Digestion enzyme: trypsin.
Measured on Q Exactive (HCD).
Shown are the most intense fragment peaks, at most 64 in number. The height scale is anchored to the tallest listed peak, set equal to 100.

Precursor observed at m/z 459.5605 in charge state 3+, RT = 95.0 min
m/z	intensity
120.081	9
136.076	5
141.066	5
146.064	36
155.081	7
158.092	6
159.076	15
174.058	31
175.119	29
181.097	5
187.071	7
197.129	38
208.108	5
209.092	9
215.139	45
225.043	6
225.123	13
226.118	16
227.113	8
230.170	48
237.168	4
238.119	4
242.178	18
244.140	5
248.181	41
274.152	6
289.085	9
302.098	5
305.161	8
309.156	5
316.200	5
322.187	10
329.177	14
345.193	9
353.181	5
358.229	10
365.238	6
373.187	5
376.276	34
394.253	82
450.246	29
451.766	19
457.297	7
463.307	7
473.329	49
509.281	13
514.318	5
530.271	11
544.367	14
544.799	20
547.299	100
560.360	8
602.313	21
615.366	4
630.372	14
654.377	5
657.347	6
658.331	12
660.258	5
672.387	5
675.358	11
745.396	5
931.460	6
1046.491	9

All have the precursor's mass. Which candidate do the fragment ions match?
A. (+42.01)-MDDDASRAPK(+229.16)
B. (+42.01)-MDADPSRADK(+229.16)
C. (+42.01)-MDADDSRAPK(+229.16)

C, that is, (+42.01)-MDADDSRAPK(+229.16). Count the b and y ions that match: 9 for A, 7 for B and 11 for C.

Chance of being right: 99%
Fragment assignments:
m/z 376.276: y_1
m/z 473.329: y_2
m/z 237.168: y_2^2
m/z 544.367: y_3
m/z 394.253: y_5^2
m/z 451.766: y_6^2
m/z 509.281: y_7^2
m/z 544.799: y_8^2
m/z 602.313: y_9^2
m/z 174.058: b_1
m/z 289.085: b_2
m/z 146.064: a_1
m/z 302.098: int DAD
m/z 230.170: cleaved tag